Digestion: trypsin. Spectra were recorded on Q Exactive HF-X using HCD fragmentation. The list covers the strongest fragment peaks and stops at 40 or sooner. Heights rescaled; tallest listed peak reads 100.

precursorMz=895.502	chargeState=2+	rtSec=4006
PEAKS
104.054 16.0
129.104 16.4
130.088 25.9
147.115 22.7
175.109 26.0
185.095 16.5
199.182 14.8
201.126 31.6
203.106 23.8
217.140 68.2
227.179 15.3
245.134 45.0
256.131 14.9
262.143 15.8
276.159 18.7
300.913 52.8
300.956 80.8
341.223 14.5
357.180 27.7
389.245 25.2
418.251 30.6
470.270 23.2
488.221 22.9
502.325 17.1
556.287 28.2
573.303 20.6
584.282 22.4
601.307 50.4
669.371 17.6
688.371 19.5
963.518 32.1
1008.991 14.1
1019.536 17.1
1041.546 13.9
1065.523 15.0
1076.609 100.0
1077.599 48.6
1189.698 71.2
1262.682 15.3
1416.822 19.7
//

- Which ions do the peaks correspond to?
  y1+ +K	147.12
y2+ +E	276.16
y3+ +I	389.25
y4+ +I	502.33
y8+	963.52
y9+ +I	1076.61
y10+ +I	1189.70
y12+ +NL	1416.82
b2+ +ML	245.13
b4+ +EN	488.22
b5+ +L	601.31
y1-H2O+	129.10
y1-NH3+	130.09
b5-NH3+	584.28
a2+	217.14
internal-LI-CO	199.18
internal-LI	227.18
internal-NLI	341.22
internal-LEN	357.18
imm. M	104.05

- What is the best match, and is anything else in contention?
  MLENLIIENFAIIEK
Estimated confidence: near certain